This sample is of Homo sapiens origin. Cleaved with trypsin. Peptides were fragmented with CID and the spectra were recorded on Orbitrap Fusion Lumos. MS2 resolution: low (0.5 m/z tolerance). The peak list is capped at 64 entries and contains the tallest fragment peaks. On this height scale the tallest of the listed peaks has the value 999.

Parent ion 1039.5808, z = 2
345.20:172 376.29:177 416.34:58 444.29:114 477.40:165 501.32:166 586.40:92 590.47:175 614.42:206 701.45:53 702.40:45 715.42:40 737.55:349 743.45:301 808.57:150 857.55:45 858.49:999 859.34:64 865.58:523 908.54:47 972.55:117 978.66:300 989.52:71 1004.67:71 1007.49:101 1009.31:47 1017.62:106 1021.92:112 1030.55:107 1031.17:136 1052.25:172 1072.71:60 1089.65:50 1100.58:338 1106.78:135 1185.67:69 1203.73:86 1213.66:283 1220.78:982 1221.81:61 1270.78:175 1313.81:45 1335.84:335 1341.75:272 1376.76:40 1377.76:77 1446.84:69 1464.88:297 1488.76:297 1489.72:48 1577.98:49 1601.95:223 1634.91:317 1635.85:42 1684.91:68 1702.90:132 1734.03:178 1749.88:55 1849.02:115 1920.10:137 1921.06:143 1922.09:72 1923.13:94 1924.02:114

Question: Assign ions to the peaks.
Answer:
345.20 → b1
376.29 → y1
416.34 → a2
444.29 → b2
477.40 → y2
501.32 → b3
586.40 → a4
590.47 → y3
614.42 → b4
715.42 → a5
737.55 → y4
743.45 → b5
808.57 → y5
858.49 → b6
859.34 → b6 13C
865.58 → y6
972.55 → b7
978.66 → y7
1030.55 → p-H2O 2+
1072.71 → a8
1089.65 → y8-NH3
1100.58 → b8
1106.78 → y8
1185.67 → a9
1203.73 → y9-NH3
1213.66 → b9
1220.78 → y9
1221.81 → y9 13C
1270.78 → b10
1313.81 → a11
1335.84 → y10
1341.75 → b11
1446.84 → y11-H2O
1464.88 → y11
1488.76 → b12
1489.72 → b12 13C
1577.98 → y12
1601.95 → b13
1634.91 → y13
1635.85 → y13 13C
1684.91 → b14-H2O
1702.90 → b14
1734.03 → y14

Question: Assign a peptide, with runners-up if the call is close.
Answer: (tmt)-DVGIEDNQLGAFLTK(tmt) - secure, 99%

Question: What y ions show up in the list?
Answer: y1, y2, y3, y4, y5, y6, y7, y8, y9, y10, y11, y12, y13 and y14.

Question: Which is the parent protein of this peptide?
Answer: Transcription termination factor 3, mitochondrial (MTERF3, Q96E29), residues 197 to 211.